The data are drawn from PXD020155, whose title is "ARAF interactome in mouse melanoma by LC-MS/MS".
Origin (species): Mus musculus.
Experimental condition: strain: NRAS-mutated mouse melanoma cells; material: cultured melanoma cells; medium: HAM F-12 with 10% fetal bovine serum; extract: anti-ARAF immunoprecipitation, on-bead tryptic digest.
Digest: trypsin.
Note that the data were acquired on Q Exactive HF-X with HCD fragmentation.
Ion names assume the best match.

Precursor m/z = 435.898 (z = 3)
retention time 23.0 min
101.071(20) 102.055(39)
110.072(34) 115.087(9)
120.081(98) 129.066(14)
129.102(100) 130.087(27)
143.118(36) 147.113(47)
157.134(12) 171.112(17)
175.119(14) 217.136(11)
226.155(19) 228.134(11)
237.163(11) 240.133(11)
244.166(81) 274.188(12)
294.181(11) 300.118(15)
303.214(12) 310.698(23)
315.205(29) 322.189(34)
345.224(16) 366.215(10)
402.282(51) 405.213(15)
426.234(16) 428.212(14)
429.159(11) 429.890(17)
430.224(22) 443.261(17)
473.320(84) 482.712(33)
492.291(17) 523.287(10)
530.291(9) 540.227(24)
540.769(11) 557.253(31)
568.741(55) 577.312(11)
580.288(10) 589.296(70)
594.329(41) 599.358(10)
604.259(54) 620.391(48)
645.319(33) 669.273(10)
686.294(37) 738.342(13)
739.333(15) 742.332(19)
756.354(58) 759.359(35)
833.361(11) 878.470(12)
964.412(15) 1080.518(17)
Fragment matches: [(147.113, "y1 +K"), (303.214, "y2 +R"), (402.282, "y3 +V"), (473.320, "y4 +A"), (237.163, "y4++"), (620.391, "y5 +F"), (310.698, "y5++"), (878.470, "y7 +EE"), (1080.518, "y9 +SD"), (540.769, "y9++"), (589.296, "y10++ +P"), (226.155, "b2 +KP"), (428.212, "b4 +SD"), (557.253, "b5 +E"), (686.294, "b6 +E"), (833.361, "b7 +F"), (580.288, "b10++ +AVR"), (129.102, "y1-H2O"), (130.087, "y1-NH3"), (366.215, "y6-H2O++"), (540.227, "b5-NH3"), (669.273, "b6-NH3"), (429.890, "prec-H2O+++"), (430.224, "prec-NH3+++"), (143.118, "AV-CO internal"), (171.112, "AV internal"), (300.118, "PSD internal"), (429.159, "PSDE internal"), (102.055, "Imm-E"), (120.081, "Imm-F")]
Hits:
#1 KPSDEEFAVRK, very strong
Calculated monoisotopic mass: 1304.6725 Da; Backbone bonds with an ion: 9 of 10; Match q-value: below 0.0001; Precursor neutral mass: 1304.672 Da; Stretches of unproven order: S3-D4
Apparently also in the isolation window: LNDSQAPK (2+, m/z 436.73): b2 228.134, y2 244.166, y3 315.205, y4 443.261, y5 530.291, y6 645.319, y7 759.359